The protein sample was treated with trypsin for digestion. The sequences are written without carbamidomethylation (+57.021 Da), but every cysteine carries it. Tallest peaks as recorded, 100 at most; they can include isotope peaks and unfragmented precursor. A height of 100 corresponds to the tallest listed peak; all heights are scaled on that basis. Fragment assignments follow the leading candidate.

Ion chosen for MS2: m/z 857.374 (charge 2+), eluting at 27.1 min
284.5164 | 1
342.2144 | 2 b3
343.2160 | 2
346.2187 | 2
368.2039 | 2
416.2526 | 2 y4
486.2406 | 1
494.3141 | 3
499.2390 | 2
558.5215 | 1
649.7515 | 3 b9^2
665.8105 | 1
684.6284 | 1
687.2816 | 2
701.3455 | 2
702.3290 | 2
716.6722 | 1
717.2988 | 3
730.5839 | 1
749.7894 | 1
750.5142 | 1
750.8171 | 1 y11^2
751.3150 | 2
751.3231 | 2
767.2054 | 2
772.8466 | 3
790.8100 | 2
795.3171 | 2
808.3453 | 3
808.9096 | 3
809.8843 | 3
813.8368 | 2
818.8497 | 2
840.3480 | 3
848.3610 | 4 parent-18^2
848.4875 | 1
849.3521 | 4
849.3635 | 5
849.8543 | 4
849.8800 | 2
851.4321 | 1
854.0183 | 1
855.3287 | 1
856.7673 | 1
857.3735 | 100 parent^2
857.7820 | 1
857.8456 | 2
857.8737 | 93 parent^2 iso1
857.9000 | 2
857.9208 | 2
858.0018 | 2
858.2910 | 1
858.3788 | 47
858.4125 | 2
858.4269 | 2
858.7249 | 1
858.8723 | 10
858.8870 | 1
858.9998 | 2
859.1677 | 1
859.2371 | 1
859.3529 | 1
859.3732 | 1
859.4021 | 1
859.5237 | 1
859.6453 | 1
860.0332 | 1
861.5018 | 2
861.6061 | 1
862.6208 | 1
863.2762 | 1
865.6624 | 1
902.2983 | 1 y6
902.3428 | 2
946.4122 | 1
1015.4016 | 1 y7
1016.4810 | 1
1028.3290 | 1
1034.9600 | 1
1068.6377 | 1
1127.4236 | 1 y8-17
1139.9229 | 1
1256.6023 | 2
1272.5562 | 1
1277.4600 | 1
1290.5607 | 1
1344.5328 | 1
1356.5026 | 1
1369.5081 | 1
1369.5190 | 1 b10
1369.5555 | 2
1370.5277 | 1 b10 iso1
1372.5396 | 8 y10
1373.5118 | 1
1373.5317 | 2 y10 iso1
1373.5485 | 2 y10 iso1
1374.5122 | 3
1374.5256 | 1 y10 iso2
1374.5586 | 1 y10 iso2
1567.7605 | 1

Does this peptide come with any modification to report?
Yes, as follows: phosphorylation on Y8 and phosphorylation on Y9.

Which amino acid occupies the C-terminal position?
Lysine, K.

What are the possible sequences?
VNKPMELY[Phospho]Y[Phospho]APTK
Match confidence: 99%
Lower-ranked matches: none

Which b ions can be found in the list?
b3, b9 and b10.

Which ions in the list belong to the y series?
y4, y6, y7, y10 and y11.

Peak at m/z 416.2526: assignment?
m/z: 416.2526 | Ion: y4 | Description: the last 4 residues (APTK), charge 1+